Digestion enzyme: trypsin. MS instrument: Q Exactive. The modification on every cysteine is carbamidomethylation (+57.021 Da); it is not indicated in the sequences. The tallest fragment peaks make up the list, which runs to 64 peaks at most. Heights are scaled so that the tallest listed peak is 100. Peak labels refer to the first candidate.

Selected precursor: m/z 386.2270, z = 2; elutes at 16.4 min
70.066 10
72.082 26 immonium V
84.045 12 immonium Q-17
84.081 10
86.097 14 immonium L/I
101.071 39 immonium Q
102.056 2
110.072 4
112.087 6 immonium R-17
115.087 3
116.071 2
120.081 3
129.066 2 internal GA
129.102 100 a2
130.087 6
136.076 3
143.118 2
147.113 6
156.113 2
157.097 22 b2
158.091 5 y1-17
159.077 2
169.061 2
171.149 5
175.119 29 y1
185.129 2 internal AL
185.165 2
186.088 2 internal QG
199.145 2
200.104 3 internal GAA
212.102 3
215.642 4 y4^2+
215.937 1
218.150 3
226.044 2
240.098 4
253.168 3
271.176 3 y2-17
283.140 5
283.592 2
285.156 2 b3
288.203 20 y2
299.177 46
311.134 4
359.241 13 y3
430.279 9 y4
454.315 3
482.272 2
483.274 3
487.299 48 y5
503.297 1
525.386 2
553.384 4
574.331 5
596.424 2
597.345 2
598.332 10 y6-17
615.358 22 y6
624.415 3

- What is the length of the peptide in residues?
  8 residues.

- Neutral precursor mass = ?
  In daltons, 770.439, from (m/z − 1.00728) × 2.

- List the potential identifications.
  GVQGAALR
Reliability: 99%

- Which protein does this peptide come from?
  DNA gyrase subunit A (gyrA, Q0RUP1), residues 540 to 547.

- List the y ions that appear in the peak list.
  y1, y2, y3, y4, y5 and y6.

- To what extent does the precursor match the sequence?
  The m/z should be 386.2272 in theory, so the error is -0.6 ppm.